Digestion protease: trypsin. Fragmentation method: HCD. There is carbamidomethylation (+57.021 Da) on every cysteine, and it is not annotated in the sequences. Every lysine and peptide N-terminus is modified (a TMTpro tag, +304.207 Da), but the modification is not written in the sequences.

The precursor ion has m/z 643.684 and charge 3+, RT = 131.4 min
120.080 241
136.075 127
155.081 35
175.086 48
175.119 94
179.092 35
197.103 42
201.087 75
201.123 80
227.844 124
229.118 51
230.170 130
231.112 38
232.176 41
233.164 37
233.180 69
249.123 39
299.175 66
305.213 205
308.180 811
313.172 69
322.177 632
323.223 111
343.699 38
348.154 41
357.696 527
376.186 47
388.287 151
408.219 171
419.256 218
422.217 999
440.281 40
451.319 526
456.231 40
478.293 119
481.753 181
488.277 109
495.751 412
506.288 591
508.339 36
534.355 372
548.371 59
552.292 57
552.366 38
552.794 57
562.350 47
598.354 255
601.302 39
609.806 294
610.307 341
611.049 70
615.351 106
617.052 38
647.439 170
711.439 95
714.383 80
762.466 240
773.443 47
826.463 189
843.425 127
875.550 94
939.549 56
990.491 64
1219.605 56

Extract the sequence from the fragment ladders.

Neutral precursor mass: 1928.030 Da, from m/z 643.684 at charge 3+.

y series from the C-terminal end, starting value H2O + H+ (19.018):
y1 451.319: +432.301 = K(+304.21)
y2 598.354: +147.035 = M(+15.99)
y3 711.439: +113.085 = L/I
y4 826.463: +115.024 = D
y5 939.549: +113.086 = L/I
From: last y ion; to: whole peptide (MH+); difference: 989.49 = an open gap

The b ions, taken from the N-terminus, build up from a proton (1.007):
b1 419.256: +418.249 = N with the terminal +304.21
b2 506.288: +87.032 = S
b4 714.383: +208.095 = possibly A + H
b5 843.425: +129.042 = E
b6 990.491: +147.066 = F

Reading, N- to C-terminus: NS{208.095}EFLDLM[Oxidation]K (unresolved stretches are given as masses). I and L are not distinguished.

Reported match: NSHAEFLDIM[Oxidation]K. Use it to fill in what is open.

The gap of 208.095 is HA, calculated 208.096.
Whole peptide: calculated 1928.032 Da, measured 1928.030.

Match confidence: 99%
Peak assignments: 451.319: y1; 598.354: y2; 711.439: y3; 826.463: y4; 939.549: y5; 419.256: b1; 506.288: b2; 322.177: b3^2; 714.383: b4; 357.696: b4^2; 843.425: b5; 422.217: b5^2; 990.491: b6; 495.751: b6^2; 552.292: b7^2; 609.806: b8^2; 534.355: y2-CH4SO; 647.439: y3-CH4SO; 762.466: y4-CH4SO; 875.550: y5-CH4SO; 488.277: b2-H2O; 313.172: b3-H2O^2; 478.293: a2; 615.351: a3; 201.087: int. AE; 201.123: int. LD-CO; 229.118: int. LD; 348.154: int. AEF; 376.186: int. FLD; 120.080: imm. F; 305.213: cleaved tag; 552.794: b7^2 isotope; 610.307: b8^2 isotope